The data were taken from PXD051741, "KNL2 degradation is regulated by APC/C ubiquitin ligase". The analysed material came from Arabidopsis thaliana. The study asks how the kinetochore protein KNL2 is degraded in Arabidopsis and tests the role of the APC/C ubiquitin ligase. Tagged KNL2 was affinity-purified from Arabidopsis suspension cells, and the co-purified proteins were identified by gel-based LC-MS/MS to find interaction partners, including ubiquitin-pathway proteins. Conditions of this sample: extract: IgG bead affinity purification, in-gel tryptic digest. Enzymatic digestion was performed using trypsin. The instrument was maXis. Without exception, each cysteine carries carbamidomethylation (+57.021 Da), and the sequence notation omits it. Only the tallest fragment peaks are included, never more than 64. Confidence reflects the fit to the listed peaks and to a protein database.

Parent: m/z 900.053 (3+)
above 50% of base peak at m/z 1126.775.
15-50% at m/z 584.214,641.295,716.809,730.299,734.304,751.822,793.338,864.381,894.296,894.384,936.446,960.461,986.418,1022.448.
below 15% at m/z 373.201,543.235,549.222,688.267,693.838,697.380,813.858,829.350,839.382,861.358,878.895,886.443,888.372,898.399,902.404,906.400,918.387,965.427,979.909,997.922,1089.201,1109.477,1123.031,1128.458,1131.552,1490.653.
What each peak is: 543.24 [b(10)-H2O++], 751.82 [b(14)++], 793.34 [y(7)], 864.38 [y(8)], 888.37 [b(8)], 894.38 [p-NH3+++], 965.43 [y(9)], 1022.45 [y(10)], 1109.48 [y(11)]
Assignment: VGDDKPM[Oxidation]ENTVDNASSGTASSSQNDR (prob. 90%)
Modified residues: oxidation on M7
Formula: C103H168N34O49S
Monoisotopic mass: 2697.1420 Da
Backbone bonds with an ion: 7 of 25
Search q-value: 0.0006
Precursor neutral mass: 2697.137 Da
Residues whose order the peaks leave open: V1-E8, N9-A14, S20-R26